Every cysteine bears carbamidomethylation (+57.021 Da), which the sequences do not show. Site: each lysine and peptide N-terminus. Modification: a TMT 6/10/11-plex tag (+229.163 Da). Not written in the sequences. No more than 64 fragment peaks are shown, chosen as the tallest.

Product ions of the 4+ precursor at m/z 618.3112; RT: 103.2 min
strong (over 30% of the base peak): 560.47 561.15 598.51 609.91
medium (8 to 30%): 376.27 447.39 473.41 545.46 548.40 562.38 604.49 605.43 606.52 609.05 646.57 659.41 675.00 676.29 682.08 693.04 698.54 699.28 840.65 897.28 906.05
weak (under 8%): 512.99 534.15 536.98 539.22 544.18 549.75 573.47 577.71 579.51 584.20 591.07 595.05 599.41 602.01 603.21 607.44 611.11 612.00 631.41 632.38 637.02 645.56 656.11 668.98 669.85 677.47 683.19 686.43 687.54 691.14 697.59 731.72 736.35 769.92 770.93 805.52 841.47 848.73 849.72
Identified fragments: {"y1": 376.27, "y8^2": 560.47, "y9^2": 609.91, "b4": 548.40, "b12^2": 676.29}
Best match: SSSGGSDSDRSVSGWNELGK
Estimated probability: 0.90
Mods: only the fixed ones
Chemical formula: C96[13C]8H166N28[15N]2O39
Precursor mass error: +0.8 ppm
Intensity explained: 25%
Bond coverage: 4 of 19
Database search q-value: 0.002
Precursor neutral mass: 2469.216 Da
Order not shown by the fragments: S1-G4, G5-S11, S13-G19

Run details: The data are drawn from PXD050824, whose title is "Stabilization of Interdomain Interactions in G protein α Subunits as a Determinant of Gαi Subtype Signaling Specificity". Biological source: Homo sapiens. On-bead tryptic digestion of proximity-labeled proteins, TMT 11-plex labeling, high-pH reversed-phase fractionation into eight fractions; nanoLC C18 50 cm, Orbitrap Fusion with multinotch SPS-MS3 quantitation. The digesting enzyme was trypsin. Precursors were fragmented using CID; instrument: Orbitrap Fusion. Fragment tolerance: 0.5 m/z.